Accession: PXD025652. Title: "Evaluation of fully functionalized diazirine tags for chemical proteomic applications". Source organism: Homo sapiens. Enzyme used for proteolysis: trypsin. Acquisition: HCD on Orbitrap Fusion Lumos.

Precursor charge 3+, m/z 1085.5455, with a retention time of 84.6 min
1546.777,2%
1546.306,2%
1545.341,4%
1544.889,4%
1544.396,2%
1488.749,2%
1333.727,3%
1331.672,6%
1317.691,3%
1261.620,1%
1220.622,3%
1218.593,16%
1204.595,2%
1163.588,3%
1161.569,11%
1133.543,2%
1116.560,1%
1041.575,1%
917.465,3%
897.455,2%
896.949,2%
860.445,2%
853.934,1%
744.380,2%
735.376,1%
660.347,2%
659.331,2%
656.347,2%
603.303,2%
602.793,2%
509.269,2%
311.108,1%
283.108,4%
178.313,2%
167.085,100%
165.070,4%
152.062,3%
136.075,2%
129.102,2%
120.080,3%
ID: M[+15.9949]YPFQIHSIALSTFASLIGPFGGFFASGFK
Est. probability: 0.90
Alternatives: none in contention
Modifications: oxidation on M1
Chemical formula: C158H224N34O39S
Mass error: -5.0 ppm
Matched intensity: 34%
Cleavages seen: 11 of 29
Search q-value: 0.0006
Source protein: Phosphatidate cytidylyltransferase 2 (CDS2, O95674)
Protein positions: 332-361
Taxon: Homo sapiens
Labelled peaks: 120.080 (immonium F), 129.102 (y1-H2O), 136.075 (immonium Y), 283.108 (a2), 311.108 (b2), 509.269 (y5), 602.793 (b10²⁺), 656.347 (y6), 659.331 (b11²⁺), 744.380 (b13-H2O²⁺), 860.445 (y8), 896.949 (b16-H2O²⁺), 897.455 (b16-H2O²⁺+i), 917.465 (y9), 1133.543 (b9), 1161.569 (y11), 1204.595 (b10), 1218.593 (y12), 1317.691 (b11), 1331.672 (y13), 1488.749 (b13-NH3)